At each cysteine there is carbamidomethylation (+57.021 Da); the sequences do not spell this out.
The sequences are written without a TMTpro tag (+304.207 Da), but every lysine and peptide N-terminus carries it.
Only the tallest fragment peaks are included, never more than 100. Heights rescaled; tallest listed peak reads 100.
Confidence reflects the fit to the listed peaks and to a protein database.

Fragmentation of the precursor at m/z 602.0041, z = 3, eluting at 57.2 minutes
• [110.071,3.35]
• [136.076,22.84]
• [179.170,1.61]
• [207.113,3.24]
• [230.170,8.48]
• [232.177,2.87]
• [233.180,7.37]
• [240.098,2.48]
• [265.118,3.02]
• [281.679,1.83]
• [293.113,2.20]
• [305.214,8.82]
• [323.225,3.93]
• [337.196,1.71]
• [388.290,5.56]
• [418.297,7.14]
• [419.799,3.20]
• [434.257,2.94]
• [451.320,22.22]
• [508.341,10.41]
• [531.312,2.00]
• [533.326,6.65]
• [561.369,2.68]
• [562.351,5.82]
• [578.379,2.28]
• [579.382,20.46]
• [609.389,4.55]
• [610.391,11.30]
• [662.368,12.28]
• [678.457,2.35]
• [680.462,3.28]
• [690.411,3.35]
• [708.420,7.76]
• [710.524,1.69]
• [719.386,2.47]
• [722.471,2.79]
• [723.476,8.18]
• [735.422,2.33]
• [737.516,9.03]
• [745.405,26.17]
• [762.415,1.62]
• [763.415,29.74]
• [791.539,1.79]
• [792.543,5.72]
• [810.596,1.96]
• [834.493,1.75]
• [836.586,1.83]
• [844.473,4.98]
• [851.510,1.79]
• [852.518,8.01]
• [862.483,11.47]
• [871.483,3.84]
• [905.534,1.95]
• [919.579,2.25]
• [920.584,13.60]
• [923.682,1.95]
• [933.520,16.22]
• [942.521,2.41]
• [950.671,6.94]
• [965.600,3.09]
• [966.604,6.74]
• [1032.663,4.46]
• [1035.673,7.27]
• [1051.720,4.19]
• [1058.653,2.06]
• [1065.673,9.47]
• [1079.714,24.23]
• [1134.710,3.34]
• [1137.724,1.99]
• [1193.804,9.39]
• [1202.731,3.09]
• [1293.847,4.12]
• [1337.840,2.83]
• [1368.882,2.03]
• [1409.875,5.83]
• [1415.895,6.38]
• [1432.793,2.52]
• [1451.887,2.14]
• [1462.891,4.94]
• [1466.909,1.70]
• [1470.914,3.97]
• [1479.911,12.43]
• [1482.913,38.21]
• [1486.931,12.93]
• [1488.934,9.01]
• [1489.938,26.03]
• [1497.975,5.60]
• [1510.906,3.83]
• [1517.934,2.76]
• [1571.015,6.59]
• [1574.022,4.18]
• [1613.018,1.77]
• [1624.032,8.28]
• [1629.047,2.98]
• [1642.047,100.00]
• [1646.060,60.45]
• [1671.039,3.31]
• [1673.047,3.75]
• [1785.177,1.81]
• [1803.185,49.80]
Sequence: LDETVAYEQK
Chance of being right: 99%
Other contenders: none
Elemental formula: C68[13C]14H132N14[15N]4O26
Calculated monoisotopic mass: 1802.9911 Da
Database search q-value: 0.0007
Species: Rattus norvegicus
Neutral mass: 1802.990 Da
Residues whose order the peaks leave open: none
Fragment matches: imm. Y 136.076, y2-NH3++ 281.679, tag ion 305.214, b1 418.297, y1 451.320, b2 533.326, y2-H2O 561.369, y2-NH3 562.351, y2 579.382, b3 662.368, y3-H2O 690.411, y3 708.420, a4 735.422, b4-H2O 745.405, b4 763.415, a5 834.493, b5-H2O 844.473, b5 862.483, y4 871.483, b6 933.520, y5 942.521

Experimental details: organism=Rattus norvegicus. The digest was prepared with trypsin. Which instrument? Q Exactive HF.